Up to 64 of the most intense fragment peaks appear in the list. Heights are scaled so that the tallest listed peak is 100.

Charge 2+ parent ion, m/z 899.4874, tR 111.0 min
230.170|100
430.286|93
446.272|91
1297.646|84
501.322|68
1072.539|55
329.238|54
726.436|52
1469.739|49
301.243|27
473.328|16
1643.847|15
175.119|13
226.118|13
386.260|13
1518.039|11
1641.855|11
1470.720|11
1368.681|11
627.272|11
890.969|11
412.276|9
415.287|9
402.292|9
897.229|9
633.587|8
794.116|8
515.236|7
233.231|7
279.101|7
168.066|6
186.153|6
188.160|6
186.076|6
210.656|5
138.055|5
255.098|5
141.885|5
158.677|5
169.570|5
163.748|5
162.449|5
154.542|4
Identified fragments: {"y1 +R": 175.119, "y4 +LAS": 446.272, "y11": 1072.539, "y13 +PQ": 1297.646, "y14 +A": 1368.681, "y15 +T": 1469.739, "b1 +[+229.1629]-V": 329.238, "b2 +T": 430.286, "b3 +A": 501.322, "b5 +PQ": 726.436, "b2-H2O": 412.276, "a1": 301.243, "a2": 402.292, "a3": 473.328, "precursor-NH3²⁺": 890.969, "internal PQ": 226.118, "whole tag": 230.170}
Likeliest peptide: [+229.1629]-VTAPQPAATNGDLASR
Assignment confidence: strong, 90%
Alternative assignments: none
Formula: C73[13C]4H129N22[15N]O26
Theoretical neutral mass: 1796.9584 Da
Precursor mass error: +1.0 ppm
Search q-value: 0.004
Protein's organism: Homo sapiens
Stretches of unproven order: P4-Q5, P6-D12, L13-S15

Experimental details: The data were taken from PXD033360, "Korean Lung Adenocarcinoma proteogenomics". The sample material stems from Homo sapiens. Experimental condition: material: lung tissue; clinical group: never-smoker lung adenocarcinoma without EGFR or ALK alteration; extract: tryptic peptides, high-pH reversed-phase fraction, global proteome; fraction: 11. Digestion of the proteins employed trypsin. Instrument: Q Exactive, HCD.